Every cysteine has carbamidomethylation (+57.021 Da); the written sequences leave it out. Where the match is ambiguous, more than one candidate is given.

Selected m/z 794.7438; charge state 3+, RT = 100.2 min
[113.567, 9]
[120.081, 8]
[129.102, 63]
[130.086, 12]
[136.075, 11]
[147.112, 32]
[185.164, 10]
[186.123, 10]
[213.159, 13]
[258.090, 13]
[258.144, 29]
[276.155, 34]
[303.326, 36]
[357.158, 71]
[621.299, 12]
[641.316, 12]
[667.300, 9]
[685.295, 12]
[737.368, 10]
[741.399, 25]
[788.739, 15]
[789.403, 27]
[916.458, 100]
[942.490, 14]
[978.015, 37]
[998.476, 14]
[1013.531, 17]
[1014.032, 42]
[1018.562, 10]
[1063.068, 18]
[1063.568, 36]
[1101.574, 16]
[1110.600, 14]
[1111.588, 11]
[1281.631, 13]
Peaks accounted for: y1-H2O = 129.10 | y1-NH3 = 130.09 | y1 = 147.11 | internal-GK = 186.12 | b2 = 258.09 | y2-H2O = 258.14 | y2 = 276.16 | b3 = 357.16 | b12^2 = 641.32 | y21^3 = 741.40 | p-H2O^3 = 788.74 | y8 = 916.46 | y17^2 = 942.49 | y18^2 = 978.02 | y19^2 = 1013.53 | y20^2 = 1063.07 | y20^2 isotope = 1063.57 | y10 = 1101.57 | y21^2 = 1111.59 | b12 = 1281.63
Candidate: CPVAAIRPAMVDGKPSLEVDEK, 0.90
Chemical formula: C102H172N28O33S2 | Intensity explained: 71% | Order not shown by the fragments: I6-D12, G13-K14, P15-D20

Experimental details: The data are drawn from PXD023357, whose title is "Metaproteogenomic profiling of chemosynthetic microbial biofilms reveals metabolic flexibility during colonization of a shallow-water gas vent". Sample details: organism: microbial mat metagenome (Epsilon- and Gammaproteobacteria); material: filamentous microbial biofilm; setting: shallow-water marine gas vent, about 3 m depth; extract: total protein, Laemmli buffer and urea, in-gel trypsin digest; method: label-free nanoLC-MS/MS, C18, Q Exactive HF, data-dependent acquisition. Proteolysis was carried out with trypsin.